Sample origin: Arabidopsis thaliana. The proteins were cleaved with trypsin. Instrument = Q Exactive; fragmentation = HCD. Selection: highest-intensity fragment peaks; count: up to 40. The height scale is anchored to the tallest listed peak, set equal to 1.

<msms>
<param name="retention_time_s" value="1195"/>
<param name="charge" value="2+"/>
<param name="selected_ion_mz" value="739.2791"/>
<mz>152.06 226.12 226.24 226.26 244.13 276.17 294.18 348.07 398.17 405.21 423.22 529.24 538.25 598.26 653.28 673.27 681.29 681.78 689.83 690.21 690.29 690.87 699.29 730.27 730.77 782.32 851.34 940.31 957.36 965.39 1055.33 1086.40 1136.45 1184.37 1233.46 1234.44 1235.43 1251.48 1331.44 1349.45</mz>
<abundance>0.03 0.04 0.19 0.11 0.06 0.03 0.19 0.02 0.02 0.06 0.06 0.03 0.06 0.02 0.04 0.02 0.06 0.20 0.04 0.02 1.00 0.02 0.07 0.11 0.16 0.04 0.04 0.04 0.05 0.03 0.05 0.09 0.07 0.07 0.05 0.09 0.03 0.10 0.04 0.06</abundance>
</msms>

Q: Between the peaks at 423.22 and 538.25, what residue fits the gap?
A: The difference is 115.03, which corresponds to aspartate (D), residue mass 115.03.

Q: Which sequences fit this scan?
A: KDGNNS(+79.97)EDDEFK, near certain

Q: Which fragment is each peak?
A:
mz,ion
294.18,y2
423.22,y3
538.25,y4
653.28,y5
782.32,y6
1349.45,y11
244.13,b2
529.24,b5
940.31,b8
1055.33,b9
1184.37,b10
1331.44,b11
276.17,y2-H2O
405.21,y3-H2O
851.34,y7-H3PO4
965.39,y8-H3PO4
1136.45,y10-H3PO4
1251.48,y11-H3PO4
226.12,b2-H2O
398.17,b4-NH3
598.26,b6-H3PO4
957.36,b9-H3PO4
1086.40,b10-H3PO4
1233.46,b11-H3PO4
690.29,precursor-H3PO4 2+
730.27,precursor-H2O 2+
730.77,precursor-NH3 2+

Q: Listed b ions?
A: b2, b5, b8, b9, b10 and b11.

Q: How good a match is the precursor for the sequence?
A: The error is +2.1 ppm relative to the theoretical m/z of 739.2776.

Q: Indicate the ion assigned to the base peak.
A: For m/z 690.29, the assignment is precursor-H3PO4 2+: the whole peptide after loss of phosphoric acid.